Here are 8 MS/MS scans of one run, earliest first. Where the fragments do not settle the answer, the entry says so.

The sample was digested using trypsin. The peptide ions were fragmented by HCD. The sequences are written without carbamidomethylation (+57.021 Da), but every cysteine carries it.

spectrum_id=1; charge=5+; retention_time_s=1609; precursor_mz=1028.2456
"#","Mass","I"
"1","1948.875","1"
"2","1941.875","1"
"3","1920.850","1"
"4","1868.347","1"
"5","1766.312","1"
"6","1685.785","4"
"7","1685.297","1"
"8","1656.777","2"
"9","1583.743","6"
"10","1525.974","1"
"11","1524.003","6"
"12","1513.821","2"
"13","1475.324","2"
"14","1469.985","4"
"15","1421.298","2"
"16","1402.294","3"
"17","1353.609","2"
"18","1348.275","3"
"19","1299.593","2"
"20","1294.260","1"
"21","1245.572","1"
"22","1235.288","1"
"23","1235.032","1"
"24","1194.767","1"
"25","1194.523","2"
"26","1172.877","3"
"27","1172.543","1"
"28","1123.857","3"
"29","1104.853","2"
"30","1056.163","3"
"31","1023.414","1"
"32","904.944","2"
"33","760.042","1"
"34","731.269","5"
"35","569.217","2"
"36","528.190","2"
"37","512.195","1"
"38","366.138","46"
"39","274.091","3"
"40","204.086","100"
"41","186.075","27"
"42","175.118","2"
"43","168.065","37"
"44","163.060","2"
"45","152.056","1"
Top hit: not identified

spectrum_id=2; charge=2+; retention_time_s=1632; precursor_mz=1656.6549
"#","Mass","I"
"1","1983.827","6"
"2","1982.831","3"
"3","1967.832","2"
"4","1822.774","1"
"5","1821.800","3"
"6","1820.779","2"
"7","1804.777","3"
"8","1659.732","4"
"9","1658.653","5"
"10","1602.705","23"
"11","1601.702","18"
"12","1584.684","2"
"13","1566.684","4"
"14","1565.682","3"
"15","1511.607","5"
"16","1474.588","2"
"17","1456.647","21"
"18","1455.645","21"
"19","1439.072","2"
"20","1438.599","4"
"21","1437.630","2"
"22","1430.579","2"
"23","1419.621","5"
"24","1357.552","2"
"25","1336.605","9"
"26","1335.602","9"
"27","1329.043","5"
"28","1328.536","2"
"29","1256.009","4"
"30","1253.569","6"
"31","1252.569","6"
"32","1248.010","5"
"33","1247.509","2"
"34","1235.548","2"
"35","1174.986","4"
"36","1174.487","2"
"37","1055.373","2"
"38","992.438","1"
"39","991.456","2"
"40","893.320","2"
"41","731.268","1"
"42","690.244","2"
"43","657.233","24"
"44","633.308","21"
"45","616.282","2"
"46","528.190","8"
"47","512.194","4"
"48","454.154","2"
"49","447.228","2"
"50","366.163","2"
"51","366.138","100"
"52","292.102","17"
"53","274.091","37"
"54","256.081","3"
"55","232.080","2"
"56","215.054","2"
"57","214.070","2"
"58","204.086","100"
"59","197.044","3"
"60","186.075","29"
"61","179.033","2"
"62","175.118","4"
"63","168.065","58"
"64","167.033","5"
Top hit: N(+2059.73)FTAADWGQSR
Conf.: very likely, 90%
Also possible: n/a
Theoretical neutral mass: 3311.2982 Da
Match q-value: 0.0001
Stretches of unproven order: N1-F2, T3-D6, G8-S10
Fragment ions: ox HexNAc-2H2O (168.065); y(1) (175.118); ox HexNAc-H2O (186.075); ox HexNAc (204.086); ox NeuAc-H2O (274.091); ox NeuAc (292.102); ox HexHexNAc (366.138); y(6)-NH3^2+ (366.163); y(4) (447.228); ox HexHexNAcFuc (512.194); ox Hex2HexNAc (528.190); y(5)-NH3 (616.282); y(5) (633.308); ox HexHexNAcNeuAc (657.233); y(9) (991.456); Y0 (1252.569); Y0 isotope (1253.569); Y1 (1455.645); Y1 isotope (1456.647); Y1+Fuc (1601.702); Y1+Fuc isotope (1602.705); Y2+Fuc (1804.777); Y3 (1820.779); Y4 (1982.831); Y4 isotope (1983.827)

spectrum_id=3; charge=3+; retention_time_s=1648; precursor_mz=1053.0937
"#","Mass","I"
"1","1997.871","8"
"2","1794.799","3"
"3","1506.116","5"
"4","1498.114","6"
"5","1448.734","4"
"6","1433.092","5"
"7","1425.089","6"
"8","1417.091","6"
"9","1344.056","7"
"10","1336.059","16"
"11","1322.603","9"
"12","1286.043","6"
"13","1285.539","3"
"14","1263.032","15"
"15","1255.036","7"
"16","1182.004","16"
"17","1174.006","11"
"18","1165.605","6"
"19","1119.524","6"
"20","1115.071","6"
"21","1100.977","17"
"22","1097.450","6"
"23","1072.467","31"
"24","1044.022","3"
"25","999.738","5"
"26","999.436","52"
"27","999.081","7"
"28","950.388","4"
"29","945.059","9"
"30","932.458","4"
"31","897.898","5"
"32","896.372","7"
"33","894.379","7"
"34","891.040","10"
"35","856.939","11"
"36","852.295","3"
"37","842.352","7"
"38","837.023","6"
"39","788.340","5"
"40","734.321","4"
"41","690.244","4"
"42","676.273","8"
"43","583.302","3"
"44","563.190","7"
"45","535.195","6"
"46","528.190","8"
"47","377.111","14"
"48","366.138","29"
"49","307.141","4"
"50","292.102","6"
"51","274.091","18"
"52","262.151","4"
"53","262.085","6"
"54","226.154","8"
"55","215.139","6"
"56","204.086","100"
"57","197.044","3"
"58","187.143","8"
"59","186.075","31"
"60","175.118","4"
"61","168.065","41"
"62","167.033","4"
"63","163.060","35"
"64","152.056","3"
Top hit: TCDWLPKPNMSASCK, glycosylated (about 1362 Da of glycan, composition uncertain)
Conf.: very likely, 90%
Also possible: n/a
Fragment ions: ox HexNAc-2H2O (168.065); ox HexNAc-H2O (186.075); ox HexNAc (204.086); PK internal (226.154); b(2) (262.085); y(2) (307.141); ox HexHexNAc (366.138); b(3) (377.111); ox Hex2HexNAc (528.190); a(4) (535.195); b(4) (563.190); b(5) (676.273); Y2^3+ (734.321); Y3^3+ (788.340); Y4^3+ (842.352); y(8) (894.379); Y5^3+ (896.372); Y0^2+ (897.898); Y1^2+ (999.436); Y1+Fuc^2+ (1072.467); Y2^2+ (1100.977); y(10) (1119.524); Y2+Fuc^2+ (1174.006); Y3^2+ (1182.004); Y4^2+ (1263.032); Y5^2+ (1344.056); Y0 (1794.799); Y1 (1997.871)

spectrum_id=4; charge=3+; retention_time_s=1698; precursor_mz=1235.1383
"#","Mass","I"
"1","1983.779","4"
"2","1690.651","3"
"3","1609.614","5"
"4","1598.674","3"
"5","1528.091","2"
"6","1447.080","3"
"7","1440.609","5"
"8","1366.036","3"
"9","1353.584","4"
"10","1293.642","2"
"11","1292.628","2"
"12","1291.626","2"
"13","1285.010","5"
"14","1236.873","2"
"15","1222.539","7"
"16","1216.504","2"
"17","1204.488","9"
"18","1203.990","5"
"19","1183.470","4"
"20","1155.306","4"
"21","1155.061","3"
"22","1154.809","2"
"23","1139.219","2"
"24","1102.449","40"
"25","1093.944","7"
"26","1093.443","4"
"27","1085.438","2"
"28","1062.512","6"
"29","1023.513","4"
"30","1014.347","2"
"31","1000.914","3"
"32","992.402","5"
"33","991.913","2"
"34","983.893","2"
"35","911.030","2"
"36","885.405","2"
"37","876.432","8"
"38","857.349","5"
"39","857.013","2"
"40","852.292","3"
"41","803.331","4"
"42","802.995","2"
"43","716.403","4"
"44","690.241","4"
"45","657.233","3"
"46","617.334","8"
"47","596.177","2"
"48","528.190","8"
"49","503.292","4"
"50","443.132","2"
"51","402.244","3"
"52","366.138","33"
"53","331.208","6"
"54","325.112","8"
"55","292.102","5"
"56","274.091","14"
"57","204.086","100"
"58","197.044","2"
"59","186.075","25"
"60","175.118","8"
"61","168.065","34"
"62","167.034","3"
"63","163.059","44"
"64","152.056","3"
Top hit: QCNGTSMCWCVNTAGVR plus an N-glycan near 1703 Da; its composition is open
Conf.: very likely, 90%
Also possible: n/a
Fragment ions: ox HexNAc-2H2O (168.065); y(1) (175.118); ox HexNAc-H2O (186.075); ox HexNAc (204.086); y(3) (331.208); ox HexHexNAc (366.138); y(4) (402.244); b(4)-NH3 (443.132); y(5) (503.292); ox Hex2HexNAc (528.190); y(6) (617.334); y(7) (716.403); Y2^3+ (802.995); Y2^3+ isotope (803.331); Y3^3+ (857.013); Y3^3+ isotope (857.349); y(8) (876.432); Y4^3+ (911.030); Y0^2+ (1000.914); y(9) (1062.512); Y1^2+ (1102.449); Y2^2+ (1203.990); Y2^2+ isotope (1204.488); y(10) (1222.539); Y3^2+ (1285.010); y(11) (1353.584); Y4^2+ (1366.036); y(12) (1440.609); y(14) (1598.674)

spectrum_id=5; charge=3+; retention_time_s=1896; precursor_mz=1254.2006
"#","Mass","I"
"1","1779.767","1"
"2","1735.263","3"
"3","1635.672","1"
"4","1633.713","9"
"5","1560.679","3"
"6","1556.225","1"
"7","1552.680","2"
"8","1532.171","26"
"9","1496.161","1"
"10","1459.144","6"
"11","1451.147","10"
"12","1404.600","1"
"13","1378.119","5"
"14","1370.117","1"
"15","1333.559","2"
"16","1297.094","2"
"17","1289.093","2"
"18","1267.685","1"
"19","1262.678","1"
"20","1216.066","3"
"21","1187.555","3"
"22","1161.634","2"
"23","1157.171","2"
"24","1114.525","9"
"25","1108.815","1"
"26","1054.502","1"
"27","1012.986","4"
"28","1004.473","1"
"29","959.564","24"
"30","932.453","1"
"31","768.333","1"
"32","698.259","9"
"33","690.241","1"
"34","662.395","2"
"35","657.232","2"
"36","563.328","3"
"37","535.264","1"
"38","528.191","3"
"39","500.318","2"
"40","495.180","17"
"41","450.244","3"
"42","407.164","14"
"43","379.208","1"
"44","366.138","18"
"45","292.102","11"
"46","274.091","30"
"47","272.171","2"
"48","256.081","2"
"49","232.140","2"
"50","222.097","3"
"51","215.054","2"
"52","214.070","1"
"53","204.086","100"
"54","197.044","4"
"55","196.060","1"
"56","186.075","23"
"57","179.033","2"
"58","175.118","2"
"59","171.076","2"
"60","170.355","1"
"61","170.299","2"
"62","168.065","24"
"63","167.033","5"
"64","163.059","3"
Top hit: SSCGKEN(+1735.63)TSDPSLVIAFGR
Conf.: very likely, 90%
Also possible: n/a
Theoretical neutral mass: 3759.5926 Da
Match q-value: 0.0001
Stretches of unproven order: S1-N7, T8-D10, P11-L13
Fragment ions: ox HexNAc-2H2O (168.065); y(1) (175.118); ox HexNAc-H2O (186.075); ox HexNAc (204.086); y(2) (232.140); ox NeuAc-H2O (274.091); ox NeuAc (292.102); ox HexHexNAc (366.138); y(3) (379.208); y(4) (450.244); ox Hex2HexNAc (528.191); y(5) (563.328); ox HexHexNAcNeuAc (657.232); y(6) (662.395); y(9) (959.564); Y0^2+ (1012.986); Y1^2+ (1114.525); Y1+Fuc^2+ (1187.555); Y2^2+ (1216.066); y(12) (1262.678); Y2+Fuc^2+ (1289.093); Y3^2+ (1297.094); Y4^2+ (1378.119); Y5^2+ (1459.144)

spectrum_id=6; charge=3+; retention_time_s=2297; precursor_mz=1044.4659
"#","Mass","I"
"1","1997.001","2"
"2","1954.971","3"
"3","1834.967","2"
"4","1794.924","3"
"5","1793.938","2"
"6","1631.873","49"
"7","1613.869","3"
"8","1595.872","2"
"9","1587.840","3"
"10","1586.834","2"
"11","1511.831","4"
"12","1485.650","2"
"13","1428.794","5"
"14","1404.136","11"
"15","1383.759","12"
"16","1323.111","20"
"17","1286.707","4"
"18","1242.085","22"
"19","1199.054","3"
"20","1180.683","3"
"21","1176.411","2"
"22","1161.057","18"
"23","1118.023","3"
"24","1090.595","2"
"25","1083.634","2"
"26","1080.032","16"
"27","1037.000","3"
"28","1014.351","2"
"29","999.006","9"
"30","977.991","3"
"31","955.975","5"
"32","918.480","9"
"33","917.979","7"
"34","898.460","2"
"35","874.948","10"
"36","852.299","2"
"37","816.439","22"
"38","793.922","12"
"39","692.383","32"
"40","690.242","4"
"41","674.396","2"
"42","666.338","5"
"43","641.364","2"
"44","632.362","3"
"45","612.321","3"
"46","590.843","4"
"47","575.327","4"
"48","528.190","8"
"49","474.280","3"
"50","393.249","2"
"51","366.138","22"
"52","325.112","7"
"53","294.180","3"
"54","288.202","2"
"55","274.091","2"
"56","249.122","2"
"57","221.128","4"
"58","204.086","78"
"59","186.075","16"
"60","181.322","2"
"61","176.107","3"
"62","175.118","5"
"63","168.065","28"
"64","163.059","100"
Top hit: FTPPVVNVTWLR, glycosylated (about 1703 Da of glycan, composition uncertain)
Conf.: very likely, 90%
Also possible: n/a
Fragment ions: ox HexNAc-2H2O (168.065); y(1) (175.118); ox HexNAc-H2O (186.075); ox HexNAc (204.086); a(2) (221.128); b(2) (249.122); y(2) (288.202); PPV internal (294.180); ox HexHexNAc (366.138); PPVV internal (393.249); y(3) (474.280); ox Hex2HexNAc (528.190); y(4) (575.327); y(10)^2+ (590.843); Y2^3+ (612.321); y(11)-H2O^2+ (632.362); b(6) (641.364); Y3^3+ (666.338); y(5) (674.396); Y1^2+ (816.439); Y2^2+ (917.979); Y2^2+ isotope (918.480); Y3^2+ (999.006); Y4^2+ (1080.032); y(9) (1083.634); Y5^2+ (1161.057); y(10) (1180.683); Y0 (1428.794); Y1 (1631.873); Y2 (1834.967); Y3 (1997.001)

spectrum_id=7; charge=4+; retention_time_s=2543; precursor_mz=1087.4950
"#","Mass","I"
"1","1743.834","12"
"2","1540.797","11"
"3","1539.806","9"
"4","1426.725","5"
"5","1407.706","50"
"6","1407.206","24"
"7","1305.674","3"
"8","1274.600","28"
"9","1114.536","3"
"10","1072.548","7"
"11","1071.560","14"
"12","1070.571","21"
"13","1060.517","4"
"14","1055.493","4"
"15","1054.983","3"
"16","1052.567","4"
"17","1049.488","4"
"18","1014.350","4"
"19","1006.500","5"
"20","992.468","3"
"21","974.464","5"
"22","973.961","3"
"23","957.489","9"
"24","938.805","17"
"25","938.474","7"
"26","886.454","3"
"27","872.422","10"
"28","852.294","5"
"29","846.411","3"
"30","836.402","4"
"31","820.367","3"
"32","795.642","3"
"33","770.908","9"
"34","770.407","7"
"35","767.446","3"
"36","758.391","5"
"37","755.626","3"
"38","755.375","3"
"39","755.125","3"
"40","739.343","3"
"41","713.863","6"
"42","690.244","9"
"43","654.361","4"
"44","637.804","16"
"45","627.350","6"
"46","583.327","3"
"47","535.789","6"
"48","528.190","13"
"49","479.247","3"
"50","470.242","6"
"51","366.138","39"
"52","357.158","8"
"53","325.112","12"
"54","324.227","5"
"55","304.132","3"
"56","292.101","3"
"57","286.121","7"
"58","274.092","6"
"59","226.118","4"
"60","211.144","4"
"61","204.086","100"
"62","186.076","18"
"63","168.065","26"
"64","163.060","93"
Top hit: MATPLLMQALPMGALPQGPMQNATK plus an N-glycan near 1737 Da; its composition is open
Conf.: very likely, 90%
Also possible: n/a
Fragment ions: ox HexNAc-2H2O (168.065); ox HexNAc-H2O (186.076); ox HexNAc (204.086); PL internal (211.144); PQ internal (226.118); b(3)-H2O (286.121); b(3) (304.132); PLL internal (324.227); PMQ internal (357.158); ox HexHexNAc (366.138); PMGAL internal (470.242); ox Hex2HexNAc (528.190); PLLMQ internal (583.327); b(6) (627.350); PLLMQA internal (654.361); b(7) (758.391); y(8) (846.411); b(8) (886.454); Y1^3+ (938.474); Y1^3+ isotope (938.805); b(9) (957.489); y(9) (974.464); b(10)-H2O (1052.567); b(10) (1070.571); Y0^2+ (1305.674); Y1^2+ (1407.206); Y1^2+ isotope (1407.706); b(14) (1426.725); b(15) (1539.806); b(15) isotope (1540.797)

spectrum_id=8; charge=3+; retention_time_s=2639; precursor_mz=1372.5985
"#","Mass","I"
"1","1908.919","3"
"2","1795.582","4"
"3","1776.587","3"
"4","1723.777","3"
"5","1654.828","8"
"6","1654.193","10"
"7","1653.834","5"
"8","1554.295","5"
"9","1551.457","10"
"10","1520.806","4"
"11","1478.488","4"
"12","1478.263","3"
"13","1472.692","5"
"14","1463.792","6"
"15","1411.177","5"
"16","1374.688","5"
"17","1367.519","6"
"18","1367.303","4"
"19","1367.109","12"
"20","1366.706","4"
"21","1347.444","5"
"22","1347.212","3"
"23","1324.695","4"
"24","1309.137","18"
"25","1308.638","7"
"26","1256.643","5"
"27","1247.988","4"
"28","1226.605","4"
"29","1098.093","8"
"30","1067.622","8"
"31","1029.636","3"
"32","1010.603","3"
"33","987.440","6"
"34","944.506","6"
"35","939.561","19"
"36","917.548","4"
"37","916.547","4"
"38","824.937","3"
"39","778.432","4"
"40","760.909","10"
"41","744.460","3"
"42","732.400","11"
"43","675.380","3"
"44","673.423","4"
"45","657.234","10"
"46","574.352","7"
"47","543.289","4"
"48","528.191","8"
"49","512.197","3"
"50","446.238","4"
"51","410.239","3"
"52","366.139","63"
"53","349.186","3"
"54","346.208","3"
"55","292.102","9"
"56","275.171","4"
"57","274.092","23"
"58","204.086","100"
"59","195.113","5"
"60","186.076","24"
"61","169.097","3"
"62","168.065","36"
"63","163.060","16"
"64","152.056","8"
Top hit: not identified